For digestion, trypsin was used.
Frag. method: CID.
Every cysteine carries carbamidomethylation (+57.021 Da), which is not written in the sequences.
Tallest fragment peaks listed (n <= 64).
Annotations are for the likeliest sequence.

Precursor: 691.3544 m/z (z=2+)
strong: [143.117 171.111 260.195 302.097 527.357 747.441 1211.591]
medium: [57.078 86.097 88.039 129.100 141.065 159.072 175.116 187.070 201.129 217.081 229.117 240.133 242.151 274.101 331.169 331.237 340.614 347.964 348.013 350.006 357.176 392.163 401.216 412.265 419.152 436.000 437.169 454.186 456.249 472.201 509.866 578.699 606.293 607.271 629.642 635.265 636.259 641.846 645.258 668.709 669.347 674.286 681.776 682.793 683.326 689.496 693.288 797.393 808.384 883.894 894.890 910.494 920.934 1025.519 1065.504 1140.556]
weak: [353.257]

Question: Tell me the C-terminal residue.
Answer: Lysine, written K.

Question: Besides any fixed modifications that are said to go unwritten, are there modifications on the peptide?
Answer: Negative.

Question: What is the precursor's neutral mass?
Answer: 1380.694 Da. Working: subtract the proton mass 1.00728 from the m/z, then multiply by 2.

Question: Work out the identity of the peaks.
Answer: 260.195 is y2+, 331.237 is y3+, 527.357 is y5+, 747.441 is y7+, 910.494 is y8+, 1025.519 is y9+, 1140.556 is y10+, 1211.591 is y11+, 606.293 is y11++, 171.111 is b2+, 242.151 is b3+, 357.176 is b4+, 472.201 is b5+, 635.265 is b6+, 454.186 is b5-H2O+, 674.286 is b7-H2O+, 143.117 is a2+, 607.271 is a6+, 187.070 is internal AD, 302.097 is internal ADD, 86.097 is imm L/I, 88.039 is imm D

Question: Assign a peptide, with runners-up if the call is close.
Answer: AVADDYGYPVAIK
Reliability: 0.99
Close rivals: n/a

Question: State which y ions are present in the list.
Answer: y2, y3, y5, y7, y8, y9, y10 and y11.

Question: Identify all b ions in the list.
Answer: b2, b3, b4, b5 and b6.

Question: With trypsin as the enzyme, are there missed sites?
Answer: No, none.

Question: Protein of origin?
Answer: Propionyl-CoA carboxylase, biotin carboxylase and biotin-carboxyl carrier subunit (pccA, I3R7G3), residues 146 to 158.